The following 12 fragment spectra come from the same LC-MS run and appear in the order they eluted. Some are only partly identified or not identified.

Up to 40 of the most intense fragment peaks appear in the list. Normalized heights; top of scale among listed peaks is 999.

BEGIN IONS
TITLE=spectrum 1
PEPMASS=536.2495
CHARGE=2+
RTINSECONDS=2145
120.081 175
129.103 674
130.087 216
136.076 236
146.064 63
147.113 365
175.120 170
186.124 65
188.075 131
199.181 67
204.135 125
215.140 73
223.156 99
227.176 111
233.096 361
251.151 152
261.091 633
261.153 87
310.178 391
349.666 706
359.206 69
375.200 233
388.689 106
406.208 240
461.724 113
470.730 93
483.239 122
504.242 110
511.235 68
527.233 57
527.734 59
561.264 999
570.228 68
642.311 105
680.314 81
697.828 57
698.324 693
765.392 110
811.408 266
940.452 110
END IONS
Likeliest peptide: MELHGEGGGGK
ID confidence: confident, 99%
Ions assigned: 561.264 (y(7)+), 349.666 (y(8)++), 698.324 (y(8)+), 129.103 (y(1)-H2O+), 261.091 (b(2)+), 147.113 (y(1)+), 233.096 (a(2)+), 811.408 (y(9)+), 406.208 (y(9)++), 375.200 (y(5)+), 130.087 (y(1)-NH3+), 251.151 (internal-LH), 204.135 (y(2)+), 483.239 (a(4)+), 461.724 (y(10)-H2O++), 504.242 (y(6)+), 940.452 (y(10)+), 223.156 (internal-LH-CO), 470.730 (y(10)++), 261.153 (y(3)+), 680.314 (y(8)-H2O+), 511.235 (b(4)+), 186.124 (y(2)-H2O+), 527.734 (parent-NH3++)

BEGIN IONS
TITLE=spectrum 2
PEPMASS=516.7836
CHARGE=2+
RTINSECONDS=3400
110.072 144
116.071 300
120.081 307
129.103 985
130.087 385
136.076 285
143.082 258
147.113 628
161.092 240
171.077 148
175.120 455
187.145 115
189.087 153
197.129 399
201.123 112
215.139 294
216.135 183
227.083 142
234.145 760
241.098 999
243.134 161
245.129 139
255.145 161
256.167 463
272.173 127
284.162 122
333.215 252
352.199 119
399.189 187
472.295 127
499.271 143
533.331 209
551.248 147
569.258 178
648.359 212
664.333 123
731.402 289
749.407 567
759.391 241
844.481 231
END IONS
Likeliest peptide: STLT[Dehydrated]DSLVSK
ID confidence: likely, 75%
Lower-ranked matches: something else (unlikely, 25%)
Ions assigned: 129.103 (y(1)-H2O+), 234.145 (y(2)+), 147.113 (y(1)+), 130.087 (y(1)-NH3+), 731.402 (y(7)+), 333.215 (y(3)+), 161.092 (a(2)+), 844.481 (y(8)+), 648.359 (y(6)+), 533.331 (y(5)+), 399.189 (internal-LT[Dehydrated]DS), 216.135 (y(2)-H2O+), 569.258 (b(6)-H2O+), 189.087 (b(2)+), 171.077 (b(2)-H2O+), 284.162 (b(3)-H2O+)

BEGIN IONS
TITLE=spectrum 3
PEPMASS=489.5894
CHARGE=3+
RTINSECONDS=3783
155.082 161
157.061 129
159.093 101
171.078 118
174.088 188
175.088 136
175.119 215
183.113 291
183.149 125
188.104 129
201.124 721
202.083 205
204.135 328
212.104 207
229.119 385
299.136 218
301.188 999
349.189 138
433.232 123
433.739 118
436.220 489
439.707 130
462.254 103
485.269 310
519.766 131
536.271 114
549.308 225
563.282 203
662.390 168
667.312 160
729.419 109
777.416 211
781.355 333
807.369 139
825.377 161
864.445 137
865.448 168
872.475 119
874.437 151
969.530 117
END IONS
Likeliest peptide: LDLSN[Deamidated]GHVDTLPGK
ID confidence: confident, 99%
Ions assigned: 301.188 (y(3)+), 201.124 (a(2)+), 229.119 (b(2)+), 204.135 (y(2)+), 563.282 (y(11)++), 519.766 (y(10)++), 433.739 (y(8)++), 729.419 (y(7)+), 462.254 (y(9)++)

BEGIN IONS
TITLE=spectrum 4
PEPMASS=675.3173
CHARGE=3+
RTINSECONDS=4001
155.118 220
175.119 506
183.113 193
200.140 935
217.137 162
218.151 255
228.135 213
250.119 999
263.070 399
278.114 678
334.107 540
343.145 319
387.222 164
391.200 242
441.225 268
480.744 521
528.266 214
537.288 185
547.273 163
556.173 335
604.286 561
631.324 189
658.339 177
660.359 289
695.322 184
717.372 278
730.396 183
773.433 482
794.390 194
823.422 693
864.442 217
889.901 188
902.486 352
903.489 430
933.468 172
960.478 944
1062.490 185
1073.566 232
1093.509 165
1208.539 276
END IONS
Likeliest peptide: NLQEAMKDNDFIYHER as its M+1 isotope
ID confidence: confident, 99%
Ions assigned: 200.140 (a(2)+), 604.286 (y(4)+), 175.119 (y(1)+), 717.372 (y(5)+), 1208.539 (y(9)+), 441.225 (y(3)+), 864.442 (y(6)+), 228.135 (b(2)+), 889.901 (y(14)-NH3++), 1093.509 (y(8)+)

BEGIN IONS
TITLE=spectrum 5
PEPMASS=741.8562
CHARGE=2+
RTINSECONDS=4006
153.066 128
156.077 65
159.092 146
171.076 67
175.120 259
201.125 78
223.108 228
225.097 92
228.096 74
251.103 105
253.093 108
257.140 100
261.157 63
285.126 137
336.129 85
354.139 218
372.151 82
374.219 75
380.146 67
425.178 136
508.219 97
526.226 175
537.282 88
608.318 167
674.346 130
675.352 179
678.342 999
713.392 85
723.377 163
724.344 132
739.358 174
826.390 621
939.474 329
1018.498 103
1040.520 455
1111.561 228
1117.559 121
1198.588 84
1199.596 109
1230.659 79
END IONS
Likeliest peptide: [Acetyl]-AGGGSATLSMAYAGAR
ID confidence: probable, 85%
Lower-ranked matches: something else (unlikely, 15%)
Ions assigned: 826.390 (y(8)+), 1040.520 (y(10)+), 939.474 (y(9)+), 175.120 (y(1)+), 1111.561 (y(11)+), 354.139 (b(5)-H2O+), 526.226 (b(7)-H2O+), 739.358 (y(7)+), 608.318 (y(6)+), 425.178 (b(6)-H2O+), 153.066 (b(2)-H2O+), 1199.596 (y(12)+ 13C), 537.282 (y(5)+), 1198.588 (y(12)+), 372.151 (b(5)+), 201.125 (internal-LS), 374.219 (y(4)+), 228.096 (b(3)+), 171.076 (b(2)+)

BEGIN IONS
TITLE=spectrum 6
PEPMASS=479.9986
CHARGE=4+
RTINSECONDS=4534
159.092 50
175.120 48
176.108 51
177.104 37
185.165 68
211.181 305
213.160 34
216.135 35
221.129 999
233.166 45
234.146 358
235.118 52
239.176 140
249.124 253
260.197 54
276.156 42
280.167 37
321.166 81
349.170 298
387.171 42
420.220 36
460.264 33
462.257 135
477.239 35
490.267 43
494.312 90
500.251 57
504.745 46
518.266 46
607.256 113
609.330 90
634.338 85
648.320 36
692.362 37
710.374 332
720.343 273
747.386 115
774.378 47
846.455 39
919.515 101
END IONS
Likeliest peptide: YGPSLMPGGHPAAWPHIK as its M+1 isotope
ID confidence: probable, 90%
Ions assigned: 919.515 (y(8)+), 494.312 (y(4)+), 634.338 (y(12)++), 500.251 (b(5)-H2O+), 260.197 (y(2)+), 159.092 (Imm-W), 518.266 (b(5)+), 490.267 (a(5)+), 387.171 (b(4)-H2O+), 460.264 (y(8)++)

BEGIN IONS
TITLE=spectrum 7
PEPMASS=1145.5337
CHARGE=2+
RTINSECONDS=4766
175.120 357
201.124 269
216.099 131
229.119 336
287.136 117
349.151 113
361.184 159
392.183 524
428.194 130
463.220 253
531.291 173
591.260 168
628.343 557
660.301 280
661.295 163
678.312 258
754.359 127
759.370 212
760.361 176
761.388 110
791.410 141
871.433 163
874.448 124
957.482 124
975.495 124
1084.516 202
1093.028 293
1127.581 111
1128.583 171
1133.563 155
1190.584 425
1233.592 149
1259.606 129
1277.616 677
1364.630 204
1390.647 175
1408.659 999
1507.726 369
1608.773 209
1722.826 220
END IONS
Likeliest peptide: DLYANTVLSGDTTM[Oxidation]YPGIADR as its M+1 isotope
ID confidence: probable, 90%
Ions assigned: 628.343 (y(6)+), 392.183 (b(3)+), 175.120 (y(1)+), 229.119 (b(2)+), 660.301 (b(6)-H2O+), 201.124 (a(2)+), 678.312 (b(6)+), 463.220 (b(4)+), 759.370 (b(7)-H2O+), 760.361 (b(7)-NH3+), 531.291 (y(5)+), 361.184 (y(3)+), 791.410 (y(7)+), 975.495 (y(9)-CH4SO+), 874.448 (y(8)-CH4SO+), 287.136 (internal-ANT), 349.151 (internal-YAN)

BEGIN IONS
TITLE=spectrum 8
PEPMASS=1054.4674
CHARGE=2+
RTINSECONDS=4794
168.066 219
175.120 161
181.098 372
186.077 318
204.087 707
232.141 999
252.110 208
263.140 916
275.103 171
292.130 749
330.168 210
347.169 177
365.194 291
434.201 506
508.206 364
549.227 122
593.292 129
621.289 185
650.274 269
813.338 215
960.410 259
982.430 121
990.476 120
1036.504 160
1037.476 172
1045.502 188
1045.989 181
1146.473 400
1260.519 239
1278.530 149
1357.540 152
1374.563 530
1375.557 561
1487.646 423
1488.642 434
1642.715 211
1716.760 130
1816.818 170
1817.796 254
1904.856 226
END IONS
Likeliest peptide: YQTDIINNGEFYTDSN[Deamidated]GR
ID confidence: confident, 99%
Ions assigned: 232.141 (y(2)+), 292.130 (b(2)+), 1375.557 (y(12)+ 13C), 1374.563 (y(12)+), 434.201 (y(4)+), 1488.642 (y(13)+ 13C), 1487.646 (y(13)+), 1146.473 (y(10)+), 508.206 (b(4)+), 650.274 (y(6)+), 960.410 (y(8)+), 1260.519 (y(11)+), 813.338 (y(7)+), 330.168 (internal-TDI), 621.289 (b(5)+), 347.169 (y(3)+), 275.103 (b(2)-NH3+), 1816.818 (y(16)+), 175.120 (y(1)+), 1357.540 (y(12)-NH3+), 593.292 (a(5)+), 549.227 (y(5)+)

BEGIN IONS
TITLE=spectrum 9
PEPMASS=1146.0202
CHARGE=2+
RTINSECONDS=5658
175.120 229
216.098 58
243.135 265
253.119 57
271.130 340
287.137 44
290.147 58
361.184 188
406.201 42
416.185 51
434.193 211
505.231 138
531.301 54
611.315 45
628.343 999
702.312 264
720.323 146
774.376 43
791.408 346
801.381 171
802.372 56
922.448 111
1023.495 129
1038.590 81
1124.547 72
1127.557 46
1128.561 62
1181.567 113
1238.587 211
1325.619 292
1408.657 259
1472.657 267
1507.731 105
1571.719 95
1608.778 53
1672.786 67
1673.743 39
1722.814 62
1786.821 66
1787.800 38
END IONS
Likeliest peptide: [Acetyl]-DLYANTVM[Oxidation]SGGTTMYPGIADR
ID confidence: probable, 85%
Lower-ranked matches: something else (unlikely, 15%)
Ions assigned: 628.343 (y(6)+), 791.408 (y(7)+), 271.130 (b(2)+), 1325.619 (y(13)+), 1472.657 (y(14)+), 243.135 (a(2)+), 702.312 (b(6)-H2O+), 1408.657 (y(14)-CH4SO+), 175.120 (y(1)+), 1238.587 (y(12)+), 434.193 (b(3)+), 361.184 (y(3)+), 801.381 (b(7)-H2O+), 720.323 (b(6)+), 505.231 (b(4)+), 1023.495 (y(9)+), 1181.567 (y(11)+), 922.448 (y(8)+), 1507.731 (y(15)-CH4SO+), 1571.719 (y(15)+), 1124.547 (y(10)+), 1672.786 (y(16)+), 1786.821 (y(17)+), 1722.814 (y(17)-CH4SO+), 216.098 (internal-NT), 290.147 (y(2)+), 253.119 (b(2)-H2O+), 802.372 (b(7)-NH3+), 1608.778 (y(16)-CH4SO+), 416.185 (b(3)-H2O+), 611.315 (y(6)-NH3+), 287.137 (internal-ANT), 774.376 (y(7)-NH3+), 406.201 (a(3)+)

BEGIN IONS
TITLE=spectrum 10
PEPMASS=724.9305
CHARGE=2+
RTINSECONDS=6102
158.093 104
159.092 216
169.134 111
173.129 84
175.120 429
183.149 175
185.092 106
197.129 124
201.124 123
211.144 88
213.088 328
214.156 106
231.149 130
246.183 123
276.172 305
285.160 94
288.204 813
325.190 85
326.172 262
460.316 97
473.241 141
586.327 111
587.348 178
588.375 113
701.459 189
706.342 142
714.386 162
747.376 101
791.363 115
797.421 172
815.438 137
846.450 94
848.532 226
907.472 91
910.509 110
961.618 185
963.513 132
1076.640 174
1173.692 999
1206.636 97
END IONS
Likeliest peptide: FKPDLFLQTIVK
ID confidence: confident, 99%
Ions assigned: 1173.692 (y(10)+), 276.172 (b(2)+), 326.172 (internal-PDL), 848.532 (y(7)+), 701.459 (y(6)+), 961.618 (y(8)+), 587.348 (y(10)++), 1076.640 (y(9)+), 714.386 (internal-PDLFLQ), 473.241 (internal-PDLF), 246.183 (y(2)+), 588.375 (y(5)+), 586.327 (internal-PDLFL), 460.316 (y(4)+)

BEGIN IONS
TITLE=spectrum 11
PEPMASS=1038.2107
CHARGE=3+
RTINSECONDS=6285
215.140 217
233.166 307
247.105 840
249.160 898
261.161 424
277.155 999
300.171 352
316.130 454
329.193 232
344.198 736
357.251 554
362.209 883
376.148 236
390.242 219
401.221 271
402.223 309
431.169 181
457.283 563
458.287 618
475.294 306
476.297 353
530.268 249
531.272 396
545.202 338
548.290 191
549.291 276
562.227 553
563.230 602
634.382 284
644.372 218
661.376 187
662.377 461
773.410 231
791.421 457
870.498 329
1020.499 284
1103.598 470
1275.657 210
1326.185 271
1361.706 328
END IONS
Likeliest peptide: YLIATSEQPIAAFHRDEWLPESSLPIK as its M+1 isotope
ID confidence: probable, 90%
Ions assigned: 277.155 (b(2)+), 249.160 (a(2)+), 357.251 (y(3)+), 1103.598 (y(19)++), 870.498 (y(8)+), 1361.706 (y(24)++), 1326.185 (y(23)++), 390.242 (b(3)+), 1275.657 (y(22)++)

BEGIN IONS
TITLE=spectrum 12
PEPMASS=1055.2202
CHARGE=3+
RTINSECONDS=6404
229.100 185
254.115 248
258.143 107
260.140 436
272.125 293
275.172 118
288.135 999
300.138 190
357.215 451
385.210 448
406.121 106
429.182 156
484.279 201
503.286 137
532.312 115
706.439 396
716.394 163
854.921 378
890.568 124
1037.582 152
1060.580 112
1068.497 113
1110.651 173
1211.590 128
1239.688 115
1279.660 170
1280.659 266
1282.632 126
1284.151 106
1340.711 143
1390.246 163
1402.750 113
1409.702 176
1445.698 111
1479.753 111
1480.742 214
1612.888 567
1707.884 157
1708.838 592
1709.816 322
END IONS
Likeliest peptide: TIGIVLDSGDGVSHTVPIYEGYALPHAILR
ID confidence: probable, 90%
Ions assigned: 1612.888 (y(14)+), 706.439 (y(6)+), 272.125 (internal-DGV), 1110.651 (y(10)+), 1390.246 (y(26)++), 1340.711 (y(25)++), 890.568 (y(8)+), 1239.688 (y(11)+), 1402.750 (y(12)+), 1284.151 (y(24)++)

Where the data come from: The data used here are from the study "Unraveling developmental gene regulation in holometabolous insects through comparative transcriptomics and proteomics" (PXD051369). Organism(s): Bombyx mori. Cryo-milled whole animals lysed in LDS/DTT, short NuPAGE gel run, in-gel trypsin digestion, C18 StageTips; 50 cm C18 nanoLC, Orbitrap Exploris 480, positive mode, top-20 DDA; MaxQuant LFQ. Sample details: material: whole animal; time: pupa, day 3 post-pupation; stage: pupa. Proteins were proteolysed with trypsin. Fragmentation was carried out by HCD, with Orbitrap Exploris 480 as the instrument.